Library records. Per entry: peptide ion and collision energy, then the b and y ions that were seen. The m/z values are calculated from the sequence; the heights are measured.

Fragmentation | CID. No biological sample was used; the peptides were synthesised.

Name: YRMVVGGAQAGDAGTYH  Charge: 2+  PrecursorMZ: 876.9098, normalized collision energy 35
319.140 11 y2
320.172 5 b2
396.170 1 y8++
417.718 1 b8++
420.188 3 y3
451.212 3 b3
460.199 1 y9++
477.209 8 y4
495.717 1 y10++
517.266 1 b10++
524.228 1 y11++
548.246 53 y5
550.281 13 b4
602.273 1 y13++
603.290 1 b12++
638.809 1 b13++
649.349 26 b5
663.273 4 y6
667.320 2 b14++
706.370 6 b6
717.328 4 y15++
717.843 4 b15++
720.295 17 y7
763.392 5 b7
791.332 21 y8
795.378 2 y16++
799.375 9 b16++
834.429 14 b8
919.390 1 y9
962.488 22 b9
990.428 4 y10
1033.525 19 b10
1047.449 7 y11
1090.546 5 b11
1104.470 21 y12
1203.539 13 y13
1205.573 100 b12
1276.610 15 b13
1302.607 2 y14
1333.632 7 b14
1433.648 4 y15
1434.679 23 b15
1597.743 38 b16

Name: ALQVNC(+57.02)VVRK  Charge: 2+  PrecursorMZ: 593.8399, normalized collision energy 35
185.128 7 b2
303.214 21 y2
313.187 30 b3
331.194 1 y5++
388.216 3 y6++
402.282 16 y3
412.255 9 b4
437.750 7 y7++
501.779 71 y8++
520.787 5 b9++
526.298 4 b5
558.321 32 y9++
661.381 27 y5
686.329 5 b6
775.424 100 y6
785.397 5 b7
874.493 82 y7
884.466 5 b8
1002.551 30 y8
1040.567 17 b9
1115.635 1 y9

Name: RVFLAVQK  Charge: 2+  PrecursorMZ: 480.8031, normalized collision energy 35
147.113 8 y1
223.142 1 y4++
256.177 1 b2
275.171 10 y2
279.684 1 y5++
294.187 2 b5++
343.721 3 b6++
374.240 8 y3
403.245 3 b3
407.750 1 b7++
445.277 6 y4
516.329 13 b4
558.361 2 y5
587.366 63 b5
686.435 100 b6
705.429 3 y6
804.498 5 y7
814.493 72 b7